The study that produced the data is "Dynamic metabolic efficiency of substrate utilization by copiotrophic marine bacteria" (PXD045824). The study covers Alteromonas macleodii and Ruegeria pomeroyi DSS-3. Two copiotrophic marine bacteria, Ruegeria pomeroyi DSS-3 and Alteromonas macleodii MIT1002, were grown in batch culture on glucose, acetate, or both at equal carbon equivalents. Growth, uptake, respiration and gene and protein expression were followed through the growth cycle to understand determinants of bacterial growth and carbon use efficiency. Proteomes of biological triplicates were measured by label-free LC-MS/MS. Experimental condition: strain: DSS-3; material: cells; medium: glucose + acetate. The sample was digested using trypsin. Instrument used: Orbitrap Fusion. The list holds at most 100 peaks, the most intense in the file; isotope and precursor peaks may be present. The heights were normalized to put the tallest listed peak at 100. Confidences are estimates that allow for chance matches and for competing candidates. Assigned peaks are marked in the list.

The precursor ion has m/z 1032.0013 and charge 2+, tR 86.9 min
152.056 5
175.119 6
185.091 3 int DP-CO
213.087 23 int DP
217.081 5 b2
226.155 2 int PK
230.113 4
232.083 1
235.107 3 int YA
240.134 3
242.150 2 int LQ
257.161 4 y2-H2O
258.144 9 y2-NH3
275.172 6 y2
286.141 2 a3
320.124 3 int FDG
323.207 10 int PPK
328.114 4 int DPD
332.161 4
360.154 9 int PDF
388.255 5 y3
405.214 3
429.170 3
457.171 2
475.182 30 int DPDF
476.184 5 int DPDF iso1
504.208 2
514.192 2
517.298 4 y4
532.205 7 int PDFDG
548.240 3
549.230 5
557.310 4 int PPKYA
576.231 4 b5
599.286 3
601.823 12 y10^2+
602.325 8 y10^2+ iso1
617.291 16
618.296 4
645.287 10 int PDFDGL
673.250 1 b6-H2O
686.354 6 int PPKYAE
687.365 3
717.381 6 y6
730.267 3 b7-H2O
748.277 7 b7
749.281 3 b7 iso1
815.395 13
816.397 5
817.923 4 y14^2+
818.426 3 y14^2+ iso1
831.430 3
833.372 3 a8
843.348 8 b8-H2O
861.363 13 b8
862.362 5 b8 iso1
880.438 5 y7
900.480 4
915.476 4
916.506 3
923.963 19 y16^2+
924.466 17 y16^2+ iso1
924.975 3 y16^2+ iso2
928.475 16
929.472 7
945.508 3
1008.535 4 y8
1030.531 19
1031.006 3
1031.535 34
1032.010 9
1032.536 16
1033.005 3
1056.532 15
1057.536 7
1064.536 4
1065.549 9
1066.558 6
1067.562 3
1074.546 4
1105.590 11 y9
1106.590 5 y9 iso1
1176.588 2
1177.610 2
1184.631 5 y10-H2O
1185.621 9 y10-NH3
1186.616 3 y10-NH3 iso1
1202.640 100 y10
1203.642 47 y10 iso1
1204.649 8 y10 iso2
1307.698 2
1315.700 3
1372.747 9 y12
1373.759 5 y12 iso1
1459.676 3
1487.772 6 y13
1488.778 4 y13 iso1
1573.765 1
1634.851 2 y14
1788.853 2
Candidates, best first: {"TDPDFDGLPPKYAEELQK": "99%"}
Modifications: none
Molecular formula: C93H139N21O32
Calculated mass: 2061.9895 Da
Mass error: -0.7 ppm
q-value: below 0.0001
Protein match: Oxidoreductase, FAD-binding protein (SPOA0208, Q5LL21)